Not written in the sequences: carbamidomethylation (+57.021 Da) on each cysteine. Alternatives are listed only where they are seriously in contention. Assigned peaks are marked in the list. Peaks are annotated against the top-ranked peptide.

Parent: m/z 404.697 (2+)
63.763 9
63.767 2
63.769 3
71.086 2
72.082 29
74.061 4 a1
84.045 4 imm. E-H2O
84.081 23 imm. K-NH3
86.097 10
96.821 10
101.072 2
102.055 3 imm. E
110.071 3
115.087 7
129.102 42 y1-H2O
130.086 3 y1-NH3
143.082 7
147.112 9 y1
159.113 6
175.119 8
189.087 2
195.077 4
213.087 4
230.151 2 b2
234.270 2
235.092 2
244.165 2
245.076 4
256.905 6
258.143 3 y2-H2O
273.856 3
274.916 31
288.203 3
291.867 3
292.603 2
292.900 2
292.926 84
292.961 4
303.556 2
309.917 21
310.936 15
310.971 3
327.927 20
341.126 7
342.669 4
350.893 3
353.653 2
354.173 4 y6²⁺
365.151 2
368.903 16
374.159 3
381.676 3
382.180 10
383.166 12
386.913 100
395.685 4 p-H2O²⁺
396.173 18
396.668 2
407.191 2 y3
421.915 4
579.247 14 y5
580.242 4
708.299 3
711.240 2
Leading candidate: TKGDMEK (high, 90%)
Modified residues: none
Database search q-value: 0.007
Order not fixed by the main ion series: G3-D4, M5-E6

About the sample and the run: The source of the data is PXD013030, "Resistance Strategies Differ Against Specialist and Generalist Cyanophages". Recorded for this sample: organism: Synechococcus; treatment: cyanophage infection. The proteins were cleaved with trypsin. Acquisition: HCD on Q Exactive.